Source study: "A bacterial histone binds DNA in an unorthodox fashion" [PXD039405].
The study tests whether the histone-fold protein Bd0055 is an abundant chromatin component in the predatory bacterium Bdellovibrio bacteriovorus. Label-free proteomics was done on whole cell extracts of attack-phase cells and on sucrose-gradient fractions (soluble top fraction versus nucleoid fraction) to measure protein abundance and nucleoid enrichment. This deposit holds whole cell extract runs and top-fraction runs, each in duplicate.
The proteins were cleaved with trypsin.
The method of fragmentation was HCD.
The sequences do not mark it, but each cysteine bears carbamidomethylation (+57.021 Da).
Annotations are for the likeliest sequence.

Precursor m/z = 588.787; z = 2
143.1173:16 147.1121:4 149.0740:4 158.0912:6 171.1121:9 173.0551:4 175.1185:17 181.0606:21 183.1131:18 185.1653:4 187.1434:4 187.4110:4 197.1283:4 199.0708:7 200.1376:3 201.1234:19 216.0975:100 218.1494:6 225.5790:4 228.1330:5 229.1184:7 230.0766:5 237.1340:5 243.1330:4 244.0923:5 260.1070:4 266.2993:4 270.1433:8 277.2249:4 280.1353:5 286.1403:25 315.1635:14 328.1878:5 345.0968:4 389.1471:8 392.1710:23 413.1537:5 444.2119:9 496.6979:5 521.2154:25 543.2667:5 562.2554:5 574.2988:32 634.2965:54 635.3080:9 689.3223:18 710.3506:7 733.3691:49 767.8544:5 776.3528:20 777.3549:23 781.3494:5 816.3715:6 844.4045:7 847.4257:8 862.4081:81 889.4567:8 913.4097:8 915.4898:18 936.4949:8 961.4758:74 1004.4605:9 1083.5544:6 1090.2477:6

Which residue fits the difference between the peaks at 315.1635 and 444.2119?
A gap of 129.0484 fits glutamate (E), residue mass 129.0426.

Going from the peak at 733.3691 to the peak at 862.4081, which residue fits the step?
The residue mass of glutamate (E) is 129.0426, which matches the gap of 129.0390.

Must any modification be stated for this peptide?
Negative.

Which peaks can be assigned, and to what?
m/z 175.1185: y1
m/z 392.1710: y3
m/z 521.2154: y4
m/z 634.2965: y5
m/z 733.3691: y6
m/z 862.4081: y7
m/z 961.4758: y8
m/z 216.0975: b2
m/z 315.1635: b3
m/z 444.2119: b4
m/z 158.0912: y1-NH3
m/z 844.4045: y7-H2O
m/z 199.0708: b2-NH3
m/z 200.1376: int(QV-CO)
m/z 201.1234: int(VE-CO)
m/z 228.1330: int(QV)
m/z 229.1184: int(VE)
m/z 243.1330: int(LE)
m/z 328.1878: int(VEV)

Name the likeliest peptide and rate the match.
SQVEVLEGCR, confident, 99%
Probable second peptide in the scan: GLDLSDSPSQR/2 at m/z 587.79, with b2 171.1121, b3 286.1403, y6 689.3223, y7 776.3528, y9 1004.4605